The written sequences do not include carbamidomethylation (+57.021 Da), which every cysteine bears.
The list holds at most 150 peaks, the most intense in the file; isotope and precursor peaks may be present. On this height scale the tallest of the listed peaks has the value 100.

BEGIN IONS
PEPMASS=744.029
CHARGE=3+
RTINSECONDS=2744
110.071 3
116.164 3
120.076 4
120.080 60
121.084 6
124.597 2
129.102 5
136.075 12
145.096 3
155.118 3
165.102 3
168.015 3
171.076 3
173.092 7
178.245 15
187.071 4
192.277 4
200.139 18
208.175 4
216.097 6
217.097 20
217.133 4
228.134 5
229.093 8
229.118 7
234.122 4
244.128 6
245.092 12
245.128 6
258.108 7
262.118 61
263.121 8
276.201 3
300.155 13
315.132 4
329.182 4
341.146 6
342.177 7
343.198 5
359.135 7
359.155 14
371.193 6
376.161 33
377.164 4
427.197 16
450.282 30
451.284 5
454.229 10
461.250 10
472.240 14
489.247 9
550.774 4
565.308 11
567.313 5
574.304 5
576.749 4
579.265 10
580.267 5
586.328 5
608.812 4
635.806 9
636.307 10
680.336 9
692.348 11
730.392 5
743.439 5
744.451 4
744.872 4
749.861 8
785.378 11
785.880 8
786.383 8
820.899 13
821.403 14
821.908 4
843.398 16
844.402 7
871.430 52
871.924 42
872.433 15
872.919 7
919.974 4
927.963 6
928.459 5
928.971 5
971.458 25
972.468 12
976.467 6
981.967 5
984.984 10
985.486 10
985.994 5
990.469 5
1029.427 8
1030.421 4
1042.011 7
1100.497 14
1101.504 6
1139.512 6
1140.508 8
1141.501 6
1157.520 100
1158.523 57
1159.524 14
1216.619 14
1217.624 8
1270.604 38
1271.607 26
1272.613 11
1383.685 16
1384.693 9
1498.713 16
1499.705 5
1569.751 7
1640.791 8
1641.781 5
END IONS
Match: FNNITAADLLGEQYDDFRK, very strong
Molecular formula: C99H148N26O33
Share of listed intensity explained: 77%
Order not shown by the fragments: F17-K19
Fragment matches: 450.28 (y3+), 565.31 (y4+), 680.34 (y5+), 843.40 (y6+), 971.46 (y7+), 1100.50 (y8+), 1157.52 (y9+), 579.27 (y9++), 1270.60 (y10+), 635.81 (y10++), 1383.69 (y11+), 692.35 (y11++), 1498.71 (y12+), 749.86 (y12++), 1569.75 (y13+), 785.38 (y13++), 1640.79 (y14+), 820.90 (y14++), 871.43 (y15++), 927.96 (y16++), 984.98 (y17++), 1042.01 (y18++), 262.12 (b2+), 376.16 (b3+), 489.25 (b4+), 129.10 (y1-H2O+), 217.13 (y3-NH3++), 1139.51 (y9-H2O+), 976.47 (y17-NH3++), 245.09 (b2-NH3+), 359.14 (b3-NH3+), 234.12 (a2+), 461.25 (a4+), 145.10 (internal TA-CO), 173.09 (internal TA), 187.07 (internal AD), 200.14 (internal NI-CO), 228.13 (internal NI), 229.09 (internal NN), 229.12 (internal DL), 244.13 (internal TAA), 258.11 (internal EQ), 300.16 (internal ADL), 315.13 (internal GEQ), 329.18 (internal NIT), 342.18 (internal NNI), 359.16 (internal TAAD), 371.19 (internal AADL), 120.08 (imm. F), 136.08 (imm. Y), 121.08 (imm. F iso1), 263.12 (b2+ iso1), 377.16 (b3+ iso1), 451.28 (y3+ iso1), 636.31 (y10++ iso1), 785.88 (y13++ iso1), 786.38 (y13++ iso2), 821.40 (y14++ iso1), 821.91 (y14++ iso2), 844.40 (y6+ iso1), 928.46 (y16++ iso1), 972.47 (y7+ iso1), 985.49 (y17++ iso1), 985.99 (y17++ iso2), 1101.50 (y8+ iso1), 1140.51 (y9-H2O+ iso1), 1141.50 (y9-H2O+ iso2), 1158.52 (y9+ iso1), 1159.52 (y9+ iso2), 1271.61 (y10+ iso1), 1272.61 (y10+ iso2), 1384.69 (y11+ iso1), 1499.71 (y12+ iso1), 1641.78 (y14+ iso1)

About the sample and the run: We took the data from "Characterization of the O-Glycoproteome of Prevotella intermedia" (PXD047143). The sample derives from Prevotella intermedia ATCC 25611 = DSM 20706. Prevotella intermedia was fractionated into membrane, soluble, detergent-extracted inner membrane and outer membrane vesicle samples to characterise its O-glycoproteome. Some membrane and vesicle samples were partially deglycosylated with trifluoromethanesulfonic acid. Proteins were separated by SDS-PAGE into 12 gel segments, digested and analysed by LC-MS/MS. The sample: strain: ATCC 25611. For digestion, trypsin was used. What were the spectra measured on? Orbitrap Fusion Lumos.